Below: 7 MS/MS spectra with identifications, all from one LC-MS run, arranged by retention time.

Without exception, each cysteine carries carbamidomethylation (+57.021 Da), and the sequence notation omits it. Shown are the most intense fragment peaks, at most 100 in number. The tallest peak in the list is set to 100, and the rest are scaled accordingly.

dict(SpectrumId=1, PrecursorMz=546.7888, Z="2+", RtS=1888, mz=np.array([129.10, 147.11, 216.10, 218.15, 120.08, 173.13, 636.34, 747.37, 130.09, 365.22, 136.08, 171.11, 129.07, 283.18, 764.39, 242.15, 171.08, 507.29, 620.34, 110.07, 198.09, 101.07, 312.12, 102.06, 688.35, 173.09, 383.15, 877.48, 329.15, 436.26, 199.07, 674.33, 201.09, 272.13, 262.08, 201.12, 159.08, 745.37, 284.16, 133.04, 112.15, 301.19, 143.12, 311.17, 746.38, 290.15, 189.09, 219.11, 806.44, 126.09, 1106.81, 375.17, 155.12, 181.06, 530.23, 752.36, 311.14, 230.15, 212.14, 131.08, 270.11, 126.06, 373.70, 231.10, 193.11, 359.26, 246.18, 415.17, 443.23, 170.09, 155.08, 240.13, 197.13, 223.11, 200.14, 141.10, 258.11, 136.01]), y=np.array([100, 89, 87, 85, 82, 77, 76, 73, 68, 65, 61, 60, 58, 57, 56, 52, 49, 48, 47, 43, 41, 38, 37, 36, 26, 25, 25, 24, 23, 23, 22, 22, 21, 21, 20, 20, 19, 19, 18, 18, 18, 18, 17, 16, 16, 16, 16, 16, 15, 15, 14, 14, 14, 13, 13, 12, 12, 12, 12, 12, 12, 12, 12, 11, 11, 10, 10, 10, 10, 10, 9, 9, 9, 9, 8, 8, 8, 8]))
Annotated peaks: 147.11 = y1 +K; 218.15 = y2 +A; 365.22 = y3 +F; 436.26 = y4 +A; 507.29 = y5 +A; 636.34 = y6 +E; 764.39 = y7 +Q; 877.48 = y8 +L; 129.07 = b2 +AG; 216.10 = b3 +S; 129.10 = y1-18; 130.09 = y1-17; 200.14 = y2-18; 201.12 = y2-17; 746.38 = y7-18; 747.37 = y7-17; 373.70 = y7-18^2; 198.09 = b3-18; 311.17 = b4-18; 101.07 = a2; 173.09 = internal EA-28; 201.09 = internal EA; 219.11 = internal AF; 242.15 = internal LQ; 258.11 = internal QE; 272.13 = internal EAA; 290.15 = internal AAF; 311.14 = internal QEA-18; 329.15 = internal QEA; 102.06 = imm(E); 120.08 = imm(F)
Candidates:
1. AGSLQEAAFAK	99%
Mods: none
Precursor error: +1.8 ppm
Bonds covered: 9 of 10
Source protein: Uncharacterized protein (TPE_0320, S6A2M9)

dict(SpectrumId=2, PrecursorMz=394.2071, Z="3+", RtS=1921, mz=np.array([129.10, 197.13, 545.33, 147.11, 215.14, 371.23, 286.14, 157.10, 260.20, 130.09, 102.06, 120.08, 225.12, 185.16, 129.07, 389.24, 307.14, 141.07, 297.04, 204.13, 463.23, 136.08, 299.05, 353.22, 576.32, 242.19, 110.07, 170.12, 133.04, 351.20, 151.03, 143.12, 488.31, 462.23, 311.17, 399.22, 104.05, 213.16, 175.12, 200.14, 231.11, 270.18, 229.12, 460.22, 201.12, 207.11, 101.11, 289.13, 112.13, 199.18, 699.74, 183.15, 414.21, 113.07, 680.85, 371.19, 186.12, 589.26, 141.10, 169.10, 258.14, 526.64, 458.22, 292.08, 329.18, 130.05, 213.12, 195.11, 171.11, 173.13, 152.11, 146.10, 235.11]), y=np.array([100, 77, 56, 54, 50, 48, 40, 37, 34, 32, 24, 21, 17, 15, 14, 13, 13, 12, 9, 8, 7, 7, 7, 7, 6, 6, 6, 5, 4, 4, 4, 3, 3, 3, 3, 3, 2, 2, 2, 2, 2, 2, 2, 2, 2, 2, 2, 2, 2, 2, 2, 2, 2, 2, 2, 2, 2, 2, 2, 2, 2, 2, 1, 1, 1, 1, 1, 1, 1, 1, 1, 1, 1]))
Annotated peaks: 147.11 = y1 +K; 204.13 = y2 +G; 351.20 = y3 +F; 200.14 = b2 +KA; 329.18 = b3 +E; 460.22 = b4 +M; 589.26 = b5 +E; 129.10 = y1-18; 130.09 = y1-17; 186.12 = y2-18; 462.23 = y4-17; 311.17 = b3-18; 101.11 = a1; 102.06 = imm(E); 104.05 = imm(M); 120.08 = imm(F)
Candidates:
1. KAEMEIQFGK	99%
Mods: none
Precursor error: +3.1 ppm
Bonds covered: 7 of 9
Source protein: Protein RecA (recA, S6A8D0)

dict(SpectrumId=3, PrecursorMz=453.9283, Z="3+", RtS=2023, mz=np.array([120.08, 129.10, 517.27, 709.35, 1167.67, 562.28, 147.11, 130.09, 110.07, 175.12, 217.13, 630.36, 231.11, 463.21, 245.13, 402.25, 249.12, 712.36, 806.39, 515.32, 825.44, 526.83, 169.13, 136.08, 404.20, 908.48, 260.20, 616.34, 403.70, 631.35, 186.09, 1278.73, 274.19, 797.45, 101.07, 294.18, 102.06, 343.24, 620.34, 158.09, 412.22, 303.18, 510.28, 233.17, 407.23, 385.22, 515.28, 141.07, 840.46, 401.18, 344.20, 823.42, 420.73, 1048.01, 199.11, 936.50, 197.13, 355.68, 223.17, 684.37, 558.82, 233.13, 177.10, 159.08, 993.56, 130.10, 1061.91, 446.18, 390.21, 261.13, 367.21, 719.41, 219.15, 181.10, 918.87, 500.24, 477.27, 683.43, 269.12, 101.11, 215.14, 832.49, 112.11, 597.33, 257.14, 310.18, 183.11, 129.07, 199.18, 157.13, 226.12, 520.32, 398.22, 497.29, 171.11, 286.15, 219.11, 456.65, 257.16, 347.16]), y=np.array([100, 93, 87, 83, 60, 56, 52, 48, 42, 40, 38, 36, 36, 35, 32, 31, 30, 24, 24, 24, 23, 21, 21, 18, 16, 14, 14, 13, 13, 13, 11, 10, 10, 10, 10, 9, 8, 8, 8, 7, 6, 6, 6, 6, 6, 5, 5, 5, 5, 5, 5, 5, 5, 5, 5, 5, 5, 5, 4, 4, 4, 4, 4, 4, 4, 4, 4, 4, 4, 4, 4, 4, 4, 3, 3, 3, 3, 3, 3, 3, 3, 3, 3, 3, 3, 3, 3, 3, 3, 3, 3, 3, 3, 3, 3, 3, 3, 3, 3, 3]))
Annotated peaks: 147.11 = y1 +K; 260.20 = y2 +L; 407.23 = y3 +M(ox); 520.32 = y4 +I; 616.34 = y10^2; 840.46 = b7; 420.73 = b7^2; 477.27 = b8^2 +I; 129.10 = y1-18; 130.09 = y1-17; 343.24 = y3-64; 390.21 = y3-17; 1167.67 = y10-64; 226.12 = b2-18; 355.68 = b6-17^2; 823.42 = b7-17; 412.22 = b7-17^2; 101.11 = a1; 102.06 = imm(E)
Candidates:
1. KDERPTLIM(ox)LK	90%
Mods: oxidation on M9
Precursor error: +2.9 ppm
Bonds covered: 5 of 10
Source protein: Transketolase (tkt, S6A4J8)
Another precursor seems to contribute: VPFVCGAR (2+, m/z 453.24): 175.12 = y1; 197.13 = b2; 303.18 = y3; 344.20 = b3; 463.21 = y4; 562.28 = y5; 709.35 = y6; 806.39 = y7

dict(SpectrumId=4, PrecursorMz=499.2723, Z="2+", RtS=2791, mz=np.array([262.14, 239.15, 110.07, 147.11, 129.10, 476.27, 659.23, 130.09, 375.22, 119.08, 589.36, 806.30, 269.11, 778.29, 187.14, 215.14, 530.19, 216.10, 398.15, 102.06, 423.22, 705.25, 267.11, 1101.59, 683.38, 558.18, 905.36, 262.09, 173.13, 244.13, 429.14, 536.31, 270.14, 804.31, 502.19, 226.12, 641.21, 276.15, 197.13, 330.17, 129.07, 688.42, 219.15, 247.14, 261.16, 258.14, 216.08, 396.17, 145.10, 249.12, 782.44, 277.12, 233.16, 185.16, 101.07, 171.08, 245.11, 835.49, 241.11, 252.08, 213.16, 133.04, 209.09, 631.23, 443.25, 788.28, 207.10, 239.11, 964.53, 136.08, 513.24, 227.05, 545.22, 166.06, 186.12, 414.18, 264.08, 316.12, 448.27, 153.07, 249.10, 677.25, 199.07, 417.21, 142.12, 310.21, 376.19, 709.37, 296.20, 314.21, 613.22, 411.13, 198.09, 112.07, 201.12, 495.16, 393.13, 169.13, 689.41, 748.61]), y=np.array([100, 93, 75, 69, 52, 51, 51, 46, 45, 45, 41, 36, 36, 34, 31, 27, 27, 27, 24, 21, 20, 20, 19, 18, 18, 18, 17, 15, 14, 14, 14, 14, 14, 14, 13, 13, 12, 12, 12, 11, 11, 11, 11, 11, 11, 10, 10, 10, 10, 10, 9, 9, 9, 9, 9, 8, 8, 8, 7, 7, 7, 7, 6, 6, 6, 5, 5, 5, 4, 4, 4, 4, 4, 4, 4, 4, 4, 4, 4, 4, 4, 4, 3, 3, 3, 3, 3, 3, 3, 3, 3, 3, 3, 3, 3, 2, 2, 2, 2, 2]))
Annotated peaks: 147.11 = y1 +K; 276.15 = y2 +E; 423.22 = y3 +F; 536.31 = y4 +L; 683.38 = y5 +F; 782.44 = y6 +V; 216.10 = b2 +TN; 129.10 = y1-18; 130.09 = y1-17; 258.14 = y2-18; 198.09 = b2-18; 199.07 = b2-17; 102.06 = imm(E)
Candidates:
1. TNVFLFEK	90%
Mods: none
Precursor error: +2.0 ppm
Bonds covered: 6 of 7
Source protein: Peptidase, M24 (TPE_1651, S6A0D7)
Another precursor seems to contribute: TCMHEFVLTLDK (3+, m/z 498.58): 262.09 = b2; 262.14 = y2; 375.22 = y3; 393.13 = b3; 476.27 = y4; 530.19 = b4; 589.36 = y5; 659.23 = b5; 688.42 = y6; 806.30 = b6; 835.49 = y7; 905.36 = b7; 964.53 = y8; 1101.59 = y9

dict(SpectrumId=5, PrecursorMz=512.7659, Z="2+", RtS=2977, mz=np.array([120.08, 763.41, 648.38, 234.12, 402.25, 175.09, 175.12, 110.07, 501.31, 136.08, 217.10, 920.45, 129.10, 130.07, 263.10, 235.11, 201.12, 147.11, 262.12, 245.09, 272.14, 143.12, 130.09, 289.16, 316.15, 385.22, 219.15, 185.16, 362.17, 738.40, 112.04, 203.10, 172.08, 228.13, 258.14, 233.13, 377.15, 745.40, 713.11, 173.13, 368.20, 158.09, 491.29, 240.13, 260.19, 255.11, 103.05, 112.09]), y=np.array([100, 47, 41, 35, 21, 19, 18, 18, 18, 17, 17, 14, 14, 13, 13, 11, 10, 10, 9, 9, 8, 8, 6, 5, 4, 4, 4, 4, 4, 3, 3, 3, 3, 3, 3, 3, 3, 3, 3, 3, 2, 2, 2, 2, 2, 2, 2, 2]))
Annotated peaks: 175.12 = y1 +R; 289.16 = y2 +N; 402.25 = y3 +L; 501.31 = y4 +V; 648.38 = y5 +F; 763.41 = y6 +D; 262.12 = b2 +NF; 377.15 = b3 +D; 158.09 = y1-17; 272.14 = y2-17; 385.22 = y3-17; 745.40 = y6-18; 245.09 = b2-17; 234.12 = a2; 228.13 = internal LN; 235.11 = internal FD-28; 263.10 = internal FD; 362.17 = internal DFV; 112.09 = imm(R-17); 120.08 = imm(F)
Candidates:
1. NFDFVLNR	99%
Mods: none
Precursor error: +3.4 ppm
Bonds covered: 6 of 7
Source protein: Methyl-accepting chemotaxis protein (TPE_1979, S6A117)

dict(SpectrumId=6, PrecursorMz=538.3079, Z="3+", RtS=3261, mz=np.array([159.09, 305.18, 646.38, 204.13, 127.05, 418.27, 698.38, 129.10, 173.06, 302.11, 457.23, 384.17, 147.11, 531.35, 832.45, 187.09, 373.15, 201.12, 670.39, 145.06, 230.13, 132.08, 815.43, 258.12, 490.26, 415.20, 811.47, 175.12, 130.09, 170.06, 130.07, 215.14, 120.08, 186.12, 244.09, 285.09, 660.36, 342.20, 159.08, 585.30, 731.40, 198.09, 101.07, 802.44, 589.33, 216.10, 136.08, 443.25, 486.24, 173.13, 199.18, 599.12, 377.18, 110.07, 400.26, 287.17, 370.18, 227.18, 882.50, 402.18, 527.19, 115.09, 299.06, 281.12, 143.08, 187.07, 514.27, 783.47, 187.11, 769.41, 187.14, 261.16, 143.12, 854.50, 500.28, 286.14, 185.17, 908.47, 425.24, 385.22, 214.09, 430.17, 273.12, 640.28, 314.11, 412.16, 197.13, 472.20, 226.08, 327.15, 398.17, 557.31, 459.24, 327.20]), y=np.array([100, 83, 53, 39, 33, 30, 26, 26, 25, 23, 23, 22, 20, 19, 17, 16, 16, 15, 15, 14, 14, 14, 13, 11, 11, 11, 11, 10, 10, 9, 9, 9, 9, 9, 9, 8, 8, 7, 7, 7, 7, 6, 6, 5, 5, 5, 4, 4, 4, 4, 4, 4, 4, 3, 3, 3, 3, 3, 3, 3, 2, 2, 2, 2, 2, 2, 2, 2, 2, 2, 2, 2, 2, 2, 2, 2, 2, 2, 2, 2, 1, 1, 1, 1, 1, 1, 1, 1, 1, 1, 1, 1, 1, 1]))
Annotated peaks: 175.12 = y1 +R; 377.18 = y3 +SD; 490.26 = y4 +L; 589.33 = y5 +V; 660.36 = y6 +A; 731.40 = y7 +A; 802.44 = y8 +A; 385.22 = b3 +IRD; 514.27 = b4 +E; 585.30 = b5 +A; 698.38 = b6 +L; 811.47 = b7 +I; 882.50 = b8 +A; 273.12 = y2-17; 670.39 = a6; 783.47 = a7; 854.50 = a8
Candidates:
1. IRDEALIAAAVLSDR	90%
Mods: none
Precursor error: +4.6 ppm
Bonds covered: 11 of 14
Source protein: Chaperone protein ClpB (clpB, S6A8C1)
Another precursor seems to contribute: GDAWDIITGK (2+, m/z 538.28): 147.11 = y1; 173.06 = b2; 204.13 = y2; 244.09 = b3; 305.18 = y3; 418.27 = y4; 430.17 = b4; 531.35 = y5; 646.38 = y6; 832.45 = y7

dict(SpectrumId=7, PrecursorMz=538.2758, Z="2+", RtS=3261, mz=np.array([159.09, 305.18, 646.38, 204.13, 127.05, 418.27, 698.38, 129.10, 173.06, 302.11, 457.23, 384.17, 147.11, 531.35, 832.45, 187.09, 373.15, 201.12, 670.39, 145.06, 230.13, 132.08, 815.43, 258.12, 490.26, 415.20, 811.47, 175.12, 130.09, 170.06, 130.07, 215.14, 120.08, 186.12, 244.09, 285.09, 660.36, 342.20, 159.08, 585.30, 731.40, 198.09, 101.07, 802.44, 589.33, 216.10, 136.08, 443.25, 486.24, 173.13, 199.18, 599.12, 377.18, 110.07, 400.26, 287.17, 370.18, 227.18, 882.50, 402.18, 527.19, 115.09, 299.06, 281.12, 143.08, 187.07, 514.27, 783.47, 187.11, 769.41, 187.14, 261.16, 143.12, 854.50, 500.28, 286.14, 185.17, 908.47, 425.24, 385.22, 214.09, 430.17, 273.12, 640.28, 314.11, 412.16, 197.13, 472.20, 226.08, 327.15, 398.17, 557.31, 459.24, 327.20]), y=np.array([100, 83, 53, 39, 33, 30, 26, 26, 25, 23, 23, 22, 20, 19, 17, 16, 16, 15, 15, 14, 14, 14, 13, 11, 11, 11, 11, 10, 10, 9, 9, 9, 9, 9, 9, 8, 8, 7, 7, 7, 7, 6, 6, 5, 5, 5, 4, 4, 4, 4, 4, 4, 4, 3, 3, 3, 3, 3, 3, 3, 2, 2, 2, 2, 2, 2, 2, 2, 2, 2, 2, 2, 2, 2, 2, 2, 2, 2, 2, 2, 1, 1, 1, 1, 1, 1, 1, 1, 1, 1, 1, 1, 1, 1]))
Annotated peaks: 147.11 = y1 +K; 204.13 = y2 +G; 305.18 = y3 +T; 418.27 = y4 +I; 531.35 = y5 +I; 646.38 = y6 +D; 832.45 = y7 +W; 173.06 = b2 +GD; 244.09 = b3 +A; 430.17 = b4 +W; 129.10 = y1-18; 130.09 = y1-17; 186.12 = y2-18; 187.11 = y2-17; 287.17 = y3-18; 400.26 = y4-18; 815.43 = y7-17; 443.25 = y8-18^2; 226.08 = b3-18; 412.16 = b4-18; 527.19 = b5-18; 145.06 = a2; 216.10 = a3; 402.18 = a4; 159.08 = internal TG; 187.07 = internal DA; 187.14 = internal IT-28; 197.13 = internal IT-18; 199.18 = internal II-28; 215.14 = internal IT; 227.18 = internal II; 230.13 = internal AW-28; 258.12 = internal AW; 302.11 = internal WD; 342.20 = internal DII; 373.15 = internal DAW; 415.20 = internal WDI; 486.24 = internal AWDI; 159.09 = imm(W)
Candidates:
1. GDAWDIITGK	99%
Mods: none
Precursor error: +2.3 ppm
Bonds covered: 8 of 9
Source protein: Iron-containing alcohol dehydrogenase (TPE_1963, S5ZP92)
Another precursor seems to contribute: IRDEALIAAAVLSDR (3+, m/z 538.31): 175.12 = y1; 377.18 = y3; 490.26 = y4; 514.27 = b4; 585.30 = b5; 589.33 = y5; 660.36 = y6; 698.38 = b6; 802.44 = y8; 811.47 = b7

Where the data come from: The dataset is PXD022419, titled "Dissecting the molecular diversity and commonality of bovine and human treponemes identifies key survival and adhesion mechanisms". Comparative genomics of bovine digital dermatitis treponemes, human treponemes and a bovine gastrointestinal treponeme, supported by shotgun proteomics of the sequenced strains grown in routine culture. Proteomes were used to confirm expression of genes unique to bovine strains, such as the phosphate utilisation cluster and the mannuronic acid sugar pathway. The enzyme used for digestion was trypsin. Run on Q Exactive.